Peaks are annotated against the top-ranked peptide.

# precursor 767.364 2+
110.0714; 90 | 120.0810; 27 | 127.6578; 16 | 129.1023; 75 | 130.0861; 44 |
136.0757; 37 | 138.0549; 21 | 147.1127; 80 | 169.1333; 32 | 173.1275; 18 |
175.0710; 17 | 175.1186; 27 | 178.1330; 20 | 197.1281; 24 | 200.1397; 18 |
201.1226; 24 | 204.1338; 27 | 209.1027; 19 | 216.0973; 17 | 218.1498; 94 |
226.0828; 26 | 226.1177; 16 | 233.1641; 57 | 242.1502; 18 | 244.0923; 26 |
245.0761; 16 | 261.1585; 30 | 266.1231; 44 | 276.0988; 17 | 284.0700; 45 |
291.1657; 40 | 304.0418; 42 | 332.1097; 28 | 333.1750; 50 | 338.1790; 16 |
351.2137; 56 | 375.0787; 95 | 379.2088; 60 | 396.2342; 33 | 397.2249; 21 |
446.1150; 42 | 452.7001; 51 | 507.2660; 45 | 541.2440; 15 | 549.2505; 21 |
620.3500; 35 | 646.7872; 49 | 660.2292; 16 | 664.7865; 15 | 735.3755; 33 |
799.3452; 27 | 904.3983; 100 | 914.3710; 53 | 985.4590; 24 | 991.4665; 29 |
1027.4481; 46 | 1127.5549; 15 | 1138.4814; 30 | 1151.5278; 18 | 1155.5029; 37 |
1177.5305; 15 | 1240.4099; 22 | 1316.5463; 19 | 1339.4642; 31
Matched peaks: {"y(1)": 147.1127, "y(2)": 218.1498, "y(3)": 333.1750, "y(5)": 549.2505, "y(7)": 799.3452, "y(8)": 914.3710, "y(9)": 1027.4481, "y(10)": 1155.5029, "y(11)(2+)": 646.7872, "b(3)": 242.1502, "b(4)": 379.2088, "b(5)": 507.2660, "b(6)": 620.3500, "b(7)": 735.3755, "b(9)": 985.4590, "y(1)-18": 129.1023, "y(1)-17": 130.0861, "y(2)-18": 200.1397, "y(2)-17": 201.1226, "y(10)-17": 1138.4814, "a(4)": 351.2137, "internal GAH": 266.1231, "internal SED": 332.1097, "imm(H)": 110.0714, "imm(Y)": 136.0757}
Sequence: LGAHQLDSYSEDAK
ID confidence: confident, 99%
Modified residues: none
Molecular formula: C65H100N18O25
Theoretical neutral mass: 1532.7107 Da
Intensity explained: 50%
Protein match: Prostasin (PRSS8, Q16651)
Precursor neutral mass: 1532.713 Da
Residues the ladder does not order: L1-A3, S8-Y9, S10-E11

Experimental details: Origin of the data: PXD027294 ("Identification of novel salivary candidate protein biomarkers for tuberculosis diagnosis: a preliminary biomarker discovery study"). Taxonomy: Homo sapiens. Experimental condition: material: saliva. Protease used: trypsin. Instrument and fragmentation method: Q Exactive, HCD.